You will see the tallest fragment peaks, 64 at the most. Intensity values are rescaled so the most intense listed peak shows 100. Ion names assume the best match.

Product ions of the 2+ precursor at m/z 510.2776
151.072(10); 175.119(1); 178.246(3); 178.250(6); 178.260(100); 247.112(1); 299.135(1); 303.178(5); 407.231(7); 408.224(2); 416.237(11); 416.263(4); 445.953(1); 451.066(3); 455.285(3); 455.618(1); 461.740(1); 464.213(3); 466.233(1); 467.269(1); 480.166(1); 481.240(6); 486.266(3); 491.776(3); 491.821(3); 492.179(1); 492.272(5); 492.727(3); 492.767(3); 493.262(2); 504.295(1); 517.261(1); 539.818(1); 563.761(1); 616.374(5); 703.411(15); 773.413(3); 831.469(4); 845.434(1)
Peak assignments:
175.12,y1
303.18,y2
416.26,y3
616.37,y5
703.41,y6
831.47,y7
416.24,y7^2
517.26,b5
845.43,b8
486.27,y4-NH3
407.23,y7-H2O^2
299.14,b3-H2O
Proposed peptides: {"STQSLSLQR": "99%"}
Mods: none; Formula: C41H74N14O16; Precursor mass error: -0.1 ppm; Share of listed intensity explained: 26%

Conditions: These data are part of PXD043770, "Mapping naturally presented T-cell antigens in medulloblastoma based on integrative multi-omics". Sample: Homo sapiens. Recorded for this sample: material: brain tumor tissue; clinical group: medulloblastoma; extract: HLA class I immunoprecipitation (W6/32). Note that the peptides were measured with no protease digestion. Precursors were fragmented using CID; instrument: Orbitrap Fusion Lumos.